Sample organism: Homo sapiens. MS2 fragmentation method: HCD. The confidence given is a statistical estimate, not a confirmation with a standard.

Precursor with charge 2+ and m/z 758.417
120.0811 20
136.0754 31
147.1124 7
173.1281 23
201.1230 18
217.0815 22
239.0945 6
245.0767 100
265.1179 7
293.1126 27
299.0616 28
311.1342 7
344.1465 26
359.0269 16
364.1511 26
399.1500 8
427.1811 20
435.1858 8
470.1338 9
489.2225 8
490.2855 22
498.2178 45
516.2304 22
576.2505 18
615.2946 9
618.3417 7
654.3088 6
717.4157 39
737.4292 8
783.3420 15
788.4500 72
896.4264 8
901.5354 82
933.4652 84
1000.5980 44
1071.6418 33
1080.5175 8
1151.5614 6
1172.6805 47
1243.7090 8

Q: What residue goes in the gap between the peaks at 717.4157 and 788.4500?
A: Observed 71.0343, residue mass 71.0371, matched to alanine (A).

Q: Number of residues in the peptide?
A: A total of 14 residues.

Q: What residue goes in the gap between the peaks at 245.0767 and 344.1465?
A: The separation is 99.0698, consistent with valine (V) at residue mass 99.0684.

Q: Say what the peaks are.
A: y1+ +K at 147.1124, y4+ +TEL at 490.2855, y5+ +Q at 618.3417, y6+ +V at 717.4157, y7+ +A at 788.4500, y8+ +L at 901.5354, y9+ +V at 1000.5980, y10+ +A at 1071.6418, y11+ +T at 1172.6805, b2+ +DE at 245.0767, b3+ +V at 344.1465, b5+ +TA at 516.2304, b6+ +V at 615.2946, b4-H2O+ at 427.1811, b5-H2O+ at 498.2178, a2+ at 217.0815, internal VT-CO at 173.1281, internal VT at 201.1230

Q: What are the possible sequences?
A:
1) DEVTAVLAVQTELK - secure

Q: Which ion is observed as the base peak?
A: The peak at m/z 245.0767 is the ion b2+, which here means the first 2 residues (DE), charge 1+.

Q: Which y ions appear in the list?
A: y1, y4, y5, y6, y7, y8, y9, y10 and y11.

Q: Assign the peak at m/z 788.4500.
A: The ion y7+ gives the peak at m/z 788.4500; it corresponds to the last 7 residues (AVQTELK), charge 1+.